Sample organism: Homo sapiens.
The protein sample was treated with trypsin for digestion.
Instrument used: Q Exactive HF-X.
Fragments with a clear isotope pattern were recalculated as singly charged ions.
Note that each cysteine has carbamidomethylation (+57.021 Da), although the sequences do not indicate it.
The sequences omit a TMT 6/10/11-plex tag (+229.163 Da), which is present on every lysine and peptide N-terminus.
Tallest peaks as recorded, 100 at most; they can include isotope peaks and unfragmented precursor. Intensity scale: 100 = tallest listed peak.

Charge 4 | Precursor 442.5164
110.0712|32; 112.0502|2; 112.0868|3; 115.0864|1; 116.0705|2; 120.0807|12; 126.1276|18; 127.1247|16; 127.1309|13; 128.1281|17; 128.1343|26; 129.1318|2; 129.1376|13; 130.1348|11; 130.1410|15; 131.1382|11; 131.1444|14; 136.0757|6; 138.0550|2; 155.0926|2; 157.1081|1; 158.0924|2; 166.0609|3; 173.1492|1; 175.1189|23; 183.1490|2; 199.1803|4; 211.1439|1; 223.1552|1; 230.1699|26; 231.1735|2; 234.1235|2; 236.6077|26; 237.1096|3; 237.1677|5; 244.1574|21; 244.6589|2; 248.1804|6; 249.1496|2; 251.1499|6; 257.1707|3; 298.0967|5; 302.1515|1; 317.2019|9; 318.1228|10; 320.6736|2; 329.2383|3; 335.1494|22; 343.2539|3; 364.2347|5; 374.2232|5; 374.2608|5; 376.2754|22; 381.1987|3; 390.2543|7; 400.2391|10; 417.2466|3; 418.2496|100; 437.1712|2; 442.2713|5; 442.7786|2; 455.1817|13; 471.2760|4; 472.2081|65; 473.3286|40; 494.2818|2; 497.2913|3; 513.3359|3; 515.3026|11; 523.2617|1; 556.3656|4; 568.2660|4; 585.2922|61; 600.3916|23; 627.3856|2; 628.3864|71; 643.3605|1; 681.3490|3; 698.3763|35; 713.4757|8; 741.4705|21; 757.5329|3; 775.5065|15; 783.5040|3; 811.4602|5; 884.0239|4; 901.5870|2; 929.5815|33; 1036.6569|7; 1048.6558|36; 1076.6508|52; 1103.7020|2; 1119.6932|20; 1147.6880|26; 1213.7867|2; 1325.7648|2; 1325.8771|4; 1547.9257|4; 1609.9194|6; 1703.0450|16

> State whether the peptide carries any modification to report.
Reportable modification: yes; oxidation on M8.

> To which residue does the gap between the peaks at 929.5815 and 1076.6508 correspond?
The interval measures 147.0693 and matches phenylalanine (F), residue mass 147.0684.

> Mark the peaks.
b2 418.2496, b6 1076.6508, y2 473.3286, a6 1048.6558, b5 929.5815, cleaved tag 230.1699, b7 1147.6880, reporter ion 128.1343, y1 376.2754, a7 1119.6932, reporter ion 126.1276, reporter ion 128.1281, reporter ion 127.1247, b3 775.5065, reporter ion 130.1410, reporter ion 131.1444, reporter ion 129.1376, reporter ion 127.1309, Imm-F 120.0807, reporter ion 131.1382, reporter ion 130.1348, b2-H2O 400.2391, b1 317.2019, a2 390.2543, y2^2 237.1677, precursor^2 884.0239, y3-CH4SO 556.3656, a5 901.5870, reporter ion 129.1318, cleaved tag iso1 231.1735, internal PGF 302.1515

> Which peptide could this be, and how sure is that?
STKPGFAM[Oxidation]PK (confidence 99%)

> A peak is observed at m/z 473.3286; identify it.
The m/z 473.3286 peak is y2, meaning the last 2 residues (PK), charge 1+.